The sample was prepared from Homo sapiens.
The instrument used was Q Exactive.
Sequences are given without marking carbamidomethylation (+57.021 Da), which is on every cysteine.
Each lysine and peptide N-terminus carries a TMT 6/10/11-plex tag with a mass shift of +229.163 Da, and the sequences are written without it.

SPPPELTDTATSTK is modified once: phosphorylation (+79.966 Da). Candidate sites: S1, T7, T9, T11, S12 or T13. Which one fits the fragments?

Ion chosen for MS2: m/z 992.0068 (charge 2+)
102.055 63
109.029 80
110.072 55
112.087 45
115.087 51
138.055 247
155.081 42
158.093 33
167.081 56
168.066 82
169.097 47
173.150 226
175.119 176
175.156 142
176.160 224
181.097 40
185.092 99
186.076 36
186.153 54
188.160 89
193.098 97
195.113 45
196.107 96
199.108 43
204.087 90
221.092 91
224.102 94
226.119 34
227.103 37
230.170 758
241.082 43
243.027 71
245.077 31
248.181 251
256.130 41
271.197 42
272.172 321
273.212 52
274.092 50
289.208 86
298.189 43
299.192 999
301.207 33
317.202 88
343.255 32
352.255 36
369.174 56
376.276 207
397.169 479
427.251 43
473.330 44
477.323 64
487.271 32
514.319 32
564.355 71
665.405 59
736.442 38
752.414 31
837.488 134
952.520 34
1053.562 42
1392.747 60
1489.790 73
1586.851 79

On the basis of b1 at 397.169, y12 at 1489.790 and y13 at 1586.851, the site that fits is S1, not T7. b1 at 397.169, y6 at 837.488 and y13 at 1586.851: consistent with S1, not with T9. b1 at 397.169, y6 at 837.488 and y13 at 1586.851 can be explained by S1 but not by T11. Site = S1; peptide = S[Phospho]PPPELTDTATSTK.

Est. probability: 0.99
Peak labels:
m/z 230.170: tag ion
m/z 397.169: b1
m/z 376.276: y1
m/z 837.488: y6
m/z 1586.851: y13
m/z 1489.790: y12
m/z 564.355: y3
m/z 477.323: y2
m/z 102.055: immonium E
m/z 1392.747: y11
m/z 665.405: y4
m/z 369.174: a1
m/z 1053.562: y8
m/z 736.442: y5
m/z 952.520: y7